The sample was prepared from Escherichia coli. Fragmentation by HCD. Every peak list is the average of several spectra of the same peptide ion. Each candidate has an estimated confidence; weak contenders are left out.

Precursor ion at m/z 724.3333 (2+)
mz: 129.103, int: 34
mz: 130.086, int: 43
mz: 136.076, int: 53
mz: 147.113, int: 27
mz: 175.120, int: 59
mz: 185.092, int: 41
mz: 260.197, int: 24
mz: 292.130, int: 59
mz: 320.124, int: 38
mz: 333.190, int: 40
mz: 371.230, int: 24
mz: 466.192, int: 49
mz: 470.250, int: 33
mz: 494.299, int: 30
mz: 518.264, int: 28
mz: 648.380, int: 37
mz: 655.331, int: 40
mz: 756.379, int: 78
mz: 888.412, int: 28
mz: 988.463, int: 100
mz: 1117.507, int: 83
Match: TTQETMTNAHSAR (confidence 99%)
Mods: none; Elemental formula: C56H94N20O23S; Monoisotopic mass: 1446.6521 Da; Matched intensity: 50%; Bond coverage: 7 of 12; Source protein: Glucose-6-phosphate isomerase (pgi, P0A6T1)
Peak assignments:
mz: 129.103, int: 34 ?
mz: 130.086, int: 43 ?
mz: 136.076, int: 53 ?
mz: 147.113, int: 27 ?
mz: 175.120, int: 59 y1
mz: 185.092, int: 41 b2-H2O
mz: 260.197, int: 24 ?
mz: 292.130, int: 59 ?
mz: 320.124, int: 38 ?
mz: 333.190, int: 40 y3
mz: 371.230, int: 24 ?
mz: 466.192, int: 49 ?
mz: 470.250, int: 33 y4
mz: 494.299, int: 30 ?
mz: 518.264, int: 28 ?
mz: 648.380, int: 37 ?
mz: 655.331, int: 40 y6
mz: 756.379, int: 78 y7
mz: 888.412, int: 28 ?
mz: 988.463, int: 100 y9
mz: 1117.507, int: 83 y10